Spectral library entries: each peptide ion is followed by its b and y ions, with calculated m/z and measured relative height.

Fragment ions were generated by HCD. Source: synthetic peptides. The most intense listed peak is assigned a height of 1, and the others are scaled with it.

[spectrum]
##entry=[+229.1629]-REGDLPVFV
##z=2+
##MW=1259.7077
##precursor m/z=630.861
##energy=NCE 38
          Peak m/z Relative intensity         assignment
            118.09               0.03                 y1
            265.15               0.33                 y2
            344.18               0.74              b4 2+
            386.27               0.02                 b1
            400.73               0.22              b5 2+
            449.25               1.00              b6 2+
            461.28               0.04                 y4
            498.79               0.51              b7 2+
            515.31               0.01                 b2
            572.32               0.15              b8 2+
            574.36               0.02                 y5
            687.36               0.29                 b4
            800.45               0.10                 b5
            897.50               0.02                 b6
            996.57               0.11                 b7
           1143.64               0.01                 b8

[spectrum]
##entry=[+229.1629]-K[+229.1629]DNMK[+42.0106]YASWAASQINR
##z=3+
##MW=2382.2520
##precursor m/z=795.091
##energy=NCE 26
          Peak m/z Relative intensity         assignment
            175.12               0.11                 y1
            289.16               0.07                 y2
            294.22               0.05              b1 2+
            351.73               0.75              b2 2+
            402.25               0.08                 y3
            408.75               0.10              b3 2+
            474.27               0.15              b4 2+
            530.30               0.06                 y4
            559.33               1.00              b5 2+
            587.43               0.04                 b1
            617.34               0.20                 y5
            640.86               0.87              b6 2+
            676.38               0.91              b7 2+
            688.37               0.37                 y6
            719.89               0.74              b8 2+
            759.41               0.53                 y7
            812.93               0.26              b9 2+
            848.45               0.45             b10 2+
            883.97               0.20             b11 2+
            927.48               0.08             b12 2+
            945.49               0.25                 y8
           1032.52               0.40                 y9
           1103.56               0.31                y10
           1105.08               0.06             b15 2+
           1117.64               0.05                 b5
           1266.62               0.14                y11

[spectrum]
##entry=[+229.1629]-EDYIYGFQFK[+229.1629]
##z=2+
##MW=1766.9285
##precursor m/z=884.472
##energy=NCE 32
          Peak m/z Relative intensity         assignment
            359.21               0.24                 b1
            376.28               0.43                 y1
            474.24               1.00                 b2
            523.34               0.34                 y2
            637.30               0.59                 b3
            651.40               0.25                 y3
            750.39               0.58                 b4
            798.47               0.13                 y4
            855.49               0.50                 y5
            913.45               0.30                 b5
            970.47               0.19                 b6
           1018.56               0.58                 y6
           1117.54               0.17                 b7
           1131.64               0.17                 y7
           1245.60               0.18                 b8
           1294.70               0.31                 y8
           1392.67               0.10                 b9
           1409.73               0.10                 y9

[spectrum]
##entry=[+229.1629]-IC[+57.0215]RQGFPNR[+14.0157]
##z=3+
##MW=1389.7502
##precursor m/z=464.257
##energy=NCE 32
          Peak m/z Relative intensity         assignment
            189.13               0.64                 y1
            200.62               0.16              y3 2+
            274.15               0.04              y4 2+
            303.18               0.06                 y2
            330.20               0.41              b3 2+
            343.25               0.20                 b1
            394.23               0.05              b4 2+
            400.23               1.00                 y3
            422.74               0.13              b5 2+
            444.74               0.04              y7 2+
            496.27               0.42              b6 2+
            503.28               0.17                 b2
            524.76               0.12              y8 2+
            544.80               0.06              b7 2+
            547.30               0.12                 y4
            601.82               0.46              b8 2+
            604.32               0.33                 y5
            659.39               0.09                 b3
            732.38               0.15                 y6
            991.53               0.01                 b6

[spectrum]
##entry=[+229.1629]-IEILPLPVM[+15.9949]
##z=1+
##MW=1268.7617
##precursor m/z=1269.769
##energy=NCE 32
          Peak m/z Relative intensity         assignment
            166.05               0.03                 y1
            265.12               0.01                 y2
            343.25               0.08                 b1
            362.17               0.29                 y3
            472.30               0.41                 b2
            475.26               0.02                 y4
            572.31               0.12                 y5
            585.38               0.67                 b3
            685.40               0.03                 y6
            698.46               1.00                 b4
            795.52               0.16                 b5
            908.60               0.33                 b6
           1104.72               0.04                 b8

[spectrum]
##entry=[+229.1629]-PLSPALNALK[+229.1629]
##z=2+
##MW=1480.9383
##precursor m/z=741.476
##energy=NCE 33
          Peak m/z Relative intensity         assignment
            327.22               0.03                 b1
            376.28               0.61                 y1
            440.31               0.58                 b2
            478.31               0.03              y7 2+
            489.36               0.20                 y2
            527.34               1.00                 b3
            560.40               0.15                 y3
            674.44               0.21                 y4
            695.43               0.16                 b5
            787.52               0.13                 y5
            808.51               0.16                 b6
            858.56               0.06                 y6
            922.56               0.11                 b7
            955.61               0.70                 y7
            993.59               0.13                 b8
           1042.65               0.26                 y8
           1106.68               0.10                 b9
           1155.73               0.05                 y9

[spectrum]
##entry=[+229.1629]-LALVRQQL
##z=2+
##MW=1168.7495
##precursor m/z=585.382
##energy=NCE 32
          Peak m/z Relative intensity         assignment
            132.10               0.06                 y1
            260.16               0.11                 y2
            343.25               0.83                 b1
            388.22               0.11                 y3
            391.78               0.70              b5 2+
            414.29               0.48                 b2
            455.81               0.44              b6 2+
            519.83               0.78              b7 2+
            527.38               0.88                 b3
            544.32               0.15                 y4
            626.44               0.97                 b4
            643.39               0.21                 y5
            756.47               0.25                 y6
            782.54               0.15                 b5
            827.51               1.00                 y7

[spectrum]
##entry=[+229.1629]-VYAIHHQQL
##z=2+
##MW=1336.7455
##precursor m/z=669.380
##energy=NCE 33
          Peak m/z Relative intensity         assignment
            132.10               0.02                 y1
            329.24               0.13                 b1
            388.22               0.09                 y3
            407.24               0.09              b5 2+
            475.77               0.48              b6 2+
            492.30               0.11                 b2
            525.28               0.36                 y4
            539.80               1.00              b7 2+
            563.34               0.23                 b3
            603.83               0.74              b8 2+
            662.34               0.12                 y5
            676.42               0.61                 b4
            813.48               0.78                 b5
            950.54               0.18                 b6
           1009.52               0.04                 y8

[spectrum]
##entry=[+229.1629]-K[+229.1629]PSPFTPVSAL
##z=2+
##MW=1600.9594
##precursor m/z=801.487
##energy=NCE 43
          Peak m/z Relative intensity         assignment
            132.10               0.11                 y1
            203.14               0.09                 y2
            290.17               0.04                 y3
            486.29               0.06                 y5
            508.32               0.98              b5 2+
            558.84               0.84              b6 2+
            587.43               1.00                 b1
            607.37               0.06              b7 2+
            656.91               0.06              b8 2+
            684.48               0.04                 b2
            700.42               0.02              b9 2+
            771.51               0.12                 b3
           1015.63               0.11                 b5
           1116.68               0.10                 b6

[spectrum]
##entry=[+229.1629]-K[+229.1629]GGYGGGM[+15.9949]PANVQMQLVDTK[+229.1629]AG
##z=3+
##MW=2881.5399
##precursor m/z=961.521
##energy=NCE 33
          Peak m/z Relative intensity         assignment
            294.22               0.02              b1 2+
            461.28               0.02              b5 2+
            504.33               0.24                 y3
            518.30               0.24              b7 2+
            587.43               0.14                 b1
            591.82               0.83              b8 2+
            605.38               0.86                 y4
            640.35               0.07              b9 2+
            675.87               0.48             b10 2+
            720.41               1.00                 y5
            732.89               0.93             b11 2+
            782.42               0.57             b12 2+
            819.48               0.86                 y6
            846.45               0.50             b13 2+
            850.96               0.10             y14 2+
            864.53               0.05                 b4
            911.97               0.14             b14 2+
            932.56               0.57                 y7
            952.99               0.10             y16 2+
            976.00               0.17             b15 2+
            978.58               0.07                 b6
           1032.54               0.07             b16 2+
           1035.60               0.17                 b7
           1060.62               0.38                 y8
           1182.63               0.29                 b8
           1191.66               0.38                 y9
           1319.72               0.24                y10
           1418.79               0.10                y11
           1532.83               0.07                y12
           1700.92               0.05                y14

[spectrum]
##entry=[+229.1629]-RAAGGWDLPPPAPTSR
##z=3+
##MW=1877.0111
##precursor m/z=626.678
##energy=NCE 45
          Peak m/z Relative intensity         assignment
            175.12               0.38                 y1
            193.64               0.03              b1 2+
            230.63               0.05              y4 2+
            262.15               0.10                 y2
            266.15               0.14              y5 2+
            314.67               0.09              y6 2+
            321.70               0.06              b5 2+
            363.20               0.26                 y3
            386.27               0.12                 b1
            414.74               0.06              b6 2+
            457.31               0.02                 b2
            460.25               0.27                 y4
            472.25               1.00              b7 2+
            528.79               0.06              b8 2+
            531.29               0.12                 y5
            577.32               0.03              b9 2+
            585.37               0.04                 b4
            628.34               0.65                 y6
            642.39               0.09                 b5
            725.39               0.52                 y7
            822.45               0.24                 y8
            828.47               0.08                 b6
            935.53               0.04                 y9
            943.49               0.74                 b7
           1056.58               0.04                 b8

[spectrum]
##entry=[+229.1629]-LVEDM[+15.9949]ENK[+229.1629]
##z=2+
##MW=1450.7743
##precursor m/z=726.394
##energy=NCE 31
          Peak m/z Relative intensity         assignment
            343.25               0.60                 b1
            376.28               0.15                 y1
            442.32               0.37                 b2
            490.32               0.27                 y2
            571.37               0.30                 b3
            619.36               0.13                 y3
            686.39               1.00                 b4
            766.40               0.41                 y4
            833.43               0.02                 b5
            881.42               0.16                 y5
            962.47               0.09                 b6
           1010.47               0.18                 y6
           1076.51               0.05                 b7
           1109.53               0.25                 y7

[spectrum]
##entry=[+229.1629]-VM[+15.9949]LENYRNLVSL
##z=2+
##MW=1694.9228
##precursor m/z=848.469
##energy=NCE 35
          Peak m/z Relative intensity         assignment
            132.10               0.04                 y1
            219.13               0.24                 y2
            318.20               0.04                 y3
            329.24               1.00                 b1
            476.27               0.20                 b2
            576.31               0.16              b7 2+
            589.36               0.11                 b3
            633.33               0.17              b8 2+
            689.87               0.24              b9 2+
            701.43               0.12                 y6
            718.40               0.26                 b4
            739.41               0.38             b10 2+
            782.92               0.18             b11 2+
            832.44               0.28                 b5
            864.49               0.12                 y7
            978.54               0.50                 y8
            995.51               0.13                 b6
           1107.58               0.30                 y9
           1220.66               0.41                y10
           1367.70               0.14                y11
           1477.80               0.50                b10

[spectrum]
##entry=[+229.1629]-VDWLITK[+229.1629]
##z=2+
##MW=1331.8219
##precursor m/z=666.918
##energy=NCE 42
          Peak m/z Relative intensity         assignment
            329.24               0.25                 b1
            376.28               0.27                 y1
            444.27               1.00                 b2
            477.32               0.41                 y2
            590.41               0.33                 y3
            630.34               0.40                 b3
            703.49               0.16                 y4
            743.43               0.42                 b4
            856.51               0.15                 b5
            889.57               0.16                 y5
            957.56               0.03                 b6
           1004.60               0.10                 y6